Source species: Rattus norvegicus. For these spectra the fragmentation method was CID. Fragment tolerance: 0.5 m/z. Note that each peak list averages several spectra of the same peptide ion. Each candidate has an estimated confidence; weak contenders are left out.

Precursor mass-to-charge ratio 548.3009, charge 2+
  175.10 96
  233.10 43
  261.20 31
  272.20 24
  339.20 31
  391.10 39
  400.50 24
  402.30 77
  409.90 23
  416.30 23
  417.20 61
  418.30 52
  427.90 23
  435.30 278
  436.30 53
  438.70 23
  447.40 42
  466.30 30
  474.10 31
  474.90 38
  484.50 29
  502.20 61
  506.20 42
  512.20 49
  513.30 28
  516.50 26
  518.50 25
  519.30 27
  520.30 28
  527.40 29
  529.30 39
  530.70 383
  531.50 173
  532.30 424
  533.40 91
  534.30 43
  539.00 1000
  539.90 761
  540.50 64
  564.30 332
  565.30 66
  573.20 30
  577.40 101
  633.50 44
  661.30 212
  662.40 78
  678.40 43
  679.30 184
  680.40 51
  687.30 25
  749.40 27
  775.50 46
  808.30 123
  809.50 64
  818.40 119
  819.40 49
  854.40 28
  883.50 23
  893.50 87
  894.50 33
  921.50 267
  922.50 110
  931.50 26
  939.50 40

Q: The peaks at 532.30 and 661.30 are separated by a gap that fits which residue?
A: With a residue mass of 129.04, glutamate (E) matches the gap of 129.00.

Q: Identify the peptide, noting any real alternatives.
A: FIRDEFLR (99%)

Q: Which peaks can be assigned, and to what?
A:
* 175.10 = y1 +R
* 435.30 = y3 +FL
* 564.30 = y4 +E
* 679.30 = y5 +D
* 261.20 = b2 +FI
* 532.30 = b4 +RD
* 661.30 = b5 +E
* 808.30 = b6 +F
* 921.50 = b7 +L
* 818.40 = y6-NH3
* 931.50 = y7-NH3
* 233.10 = a2
* 893.50 = a7
* 539.00 = precursor-H2O++
* 436.30 = y3 isotope
* 533.40 = b4 isotope
* 565.30 = y4 isotope
* 662.40 = b5 isotope
* 680.40 = y5 isotope
* 819.40 = y6-NH3 isotope
* 922.50 = b7 isotope

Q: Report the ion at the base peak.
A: Peak m/z 539.00 -> precursor-H2O++: the whole peptide after loss of water.

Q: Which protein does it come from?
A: Guanine nucleotide-binding protein G(s) subunit alpha isoforms XLas (Gnas, Q63803), residues 1090 to 1097.

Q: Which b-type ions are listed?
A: b2, b4, b5, b6 and b7.

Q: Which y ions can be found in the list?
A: y1, y3, y4 and y5.